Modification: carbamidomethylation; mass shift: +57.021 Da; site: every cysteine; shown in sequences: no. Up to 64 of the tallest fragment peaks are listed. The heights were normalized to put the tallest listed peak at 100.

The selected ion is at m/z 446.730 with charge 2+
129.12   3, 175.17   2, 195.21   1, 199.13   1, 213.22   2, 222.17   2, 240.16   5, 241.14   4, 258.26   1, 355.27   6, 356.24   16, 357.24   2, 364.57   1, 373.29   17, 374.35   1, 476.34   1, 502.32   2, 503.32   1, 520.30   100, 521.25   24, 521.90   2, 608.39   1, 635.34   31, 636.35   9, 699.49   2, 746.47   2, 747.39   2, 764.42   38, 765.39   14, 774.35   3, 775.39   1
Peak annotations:
175.17	y1
240.16	b2-H2O
355.27	b3-H2O
356.24	b3-NH3
357.24	b3-NH3 isotope
373.29	b3
374.35	b3 isotope
502.32	y4-H2O
520.30	y4
521.25	y4 isotope
635.34	y5
636.35	y5 isotope
746.47	y6-H2O
764.42	y6
765.39	y6 isotope
Candidates, best first:
* KEDPTFR (0.99)
Molecular formula: C39H61N11O13
Matched intensity: 90%
From protein: Elongation factor G 2 (fusA2, Q6MP77)
Position in protein: 432-438
Observed mass: 891.445 Da

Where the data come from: Sample conditions: organism: Bdellovibrio bacteriovorus; material: cells; extract: sucrose gradient top fraction (soluble cytosolic proteins); method: LTQ Orbitrap Velos, CID, 120 min stepped gradient. Proteins were subjected to digestion with trypsin. Fragmented using CID. Low-resolution MS/MS; allow 0.5 m/z on fragment masses.